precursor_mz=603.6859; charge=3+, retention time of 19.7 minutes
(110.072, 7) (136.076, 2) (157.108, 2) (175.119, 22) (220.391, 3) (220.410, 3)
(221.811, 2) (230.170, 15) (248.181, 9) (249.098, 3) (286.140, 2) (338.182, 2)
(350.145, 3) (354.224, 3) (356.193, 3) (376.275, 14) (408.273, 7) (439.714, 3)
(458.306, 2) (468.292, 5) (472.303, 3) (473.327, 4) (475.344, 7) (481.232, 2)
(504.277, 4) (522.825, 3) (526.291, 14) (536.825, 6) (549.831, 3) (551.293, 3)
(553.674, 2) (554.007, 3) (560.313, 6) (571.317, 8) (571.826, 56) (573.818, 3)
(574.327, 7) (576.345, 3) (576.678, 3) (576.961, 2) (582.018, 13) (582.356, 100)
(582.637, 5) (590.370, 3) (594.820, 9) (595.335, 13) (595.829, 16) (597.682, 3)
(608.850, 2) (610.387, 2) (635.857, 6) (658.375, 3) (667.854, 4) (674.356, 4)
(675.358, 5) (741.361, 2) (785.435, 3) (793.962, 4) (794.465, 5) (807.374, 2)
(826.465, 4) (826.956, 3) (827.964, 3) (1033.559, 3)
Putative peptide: (tmt)-K(tmt)VEQEM(ox)DVK(tmt)
Confidence in the match: 0.90
Mods: a TMT 6/10/11-plex tag on the N-terminus, a TMT 6/10/11-plex tag on K1, oxidation on M6 and a TMT 6/10/11-plex tag on K9
Elemental formula: C70[13C]12H140N15[15N]3O24S
Monoisotopic mass: 1808.0322 Da
Species: Oceanidesulfovibrio marinus
Observed mass: 1808.036 Da
Identified fragments: 230.170 = intact tag, 376.275 = y1, 408.273 = b3^2, 472.303 = b4^2, 475.344 = y2, 536.825 = b5^2, 582.356 = precursor-CH4SO^3, 590.370 = y3, 597.682 = precursor-H2O^3, 667.854 = b7^2

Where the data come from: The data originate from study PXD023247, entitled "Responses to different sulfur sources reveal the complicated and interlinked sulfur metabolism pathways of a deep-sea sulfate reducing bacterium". Species sampled: Oceanidesulfovibrio marinus. Experimental condition: run type: fraction series; strain: CS1; material: cells. Protease: trypsin. How were the spectra acquired? On Q Exactive Plus, using HCD.